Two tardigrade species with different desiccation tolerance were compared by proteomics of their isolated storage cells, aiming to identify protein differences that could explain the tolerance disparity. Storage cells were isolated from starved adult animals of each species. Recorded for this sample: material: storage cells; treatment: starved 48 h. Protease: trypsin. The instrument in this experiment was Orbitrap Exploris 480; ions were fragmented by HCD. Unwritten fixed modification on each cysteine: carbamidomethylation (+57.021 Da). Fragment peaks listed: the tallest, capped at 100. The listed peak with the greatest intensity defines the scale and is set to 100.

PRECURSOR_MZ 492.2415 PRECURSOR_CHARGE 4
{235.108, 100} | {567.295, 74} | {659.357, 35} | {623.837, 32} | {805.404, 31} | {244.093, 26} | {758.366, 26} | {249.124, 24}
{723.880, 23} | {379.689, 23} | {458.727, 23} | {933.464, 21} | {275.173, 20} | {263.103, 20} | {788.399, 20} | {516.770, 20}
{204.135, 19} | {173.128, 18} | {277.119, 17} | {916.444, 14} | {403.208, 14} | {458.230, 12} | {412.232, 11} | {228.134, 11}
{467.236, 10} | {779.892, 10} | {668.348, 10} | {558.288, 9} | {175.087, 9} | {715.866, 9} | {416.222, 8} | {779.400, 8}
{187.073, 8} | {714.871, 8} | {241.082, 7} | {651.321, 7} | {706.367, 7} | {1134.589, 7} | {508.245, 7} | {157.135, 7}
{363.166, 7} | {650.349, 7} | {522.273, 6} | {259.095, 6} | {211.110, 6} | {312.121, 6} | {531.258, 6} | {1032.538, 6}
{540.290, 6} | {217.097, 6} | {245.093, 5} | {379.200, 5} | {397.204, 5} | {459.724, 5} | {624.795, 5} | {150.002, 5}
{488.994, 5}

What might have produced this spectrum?
GADFEEALTVQHQQHAGK - confident, 99%

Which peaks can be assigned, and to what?
187.073,internal AD
204.135,y2
228.134,internal VQ
235.108,internal DF-CO
241.082,internal EE-H2O
244.093,b3
249.124,internal FE-CO
259.095,internal EE
263.103,internal DF
275.173,y3
277.119,internal FE
403.208,y7^2
412.232,y4
416.222,y11^3
458.727,y8-NH3^2
467.236,y8^2
516.770,y9^2
540.290,y5
558.288,y10-H2O^2
567.295,y10^2
623.837,y11^2
650.349,y12-H2O^2
651.321,y6-NH3
659.357,y12^2
668.348,y6
714.871,y13-H2O^2
723.880,y13^2
779.400,y14-H2O^2
779.892,y14-NH3^2
788.399,y14^2
805.404,y7
916.444,y8-NH3
933.464,y8
1032.538,y9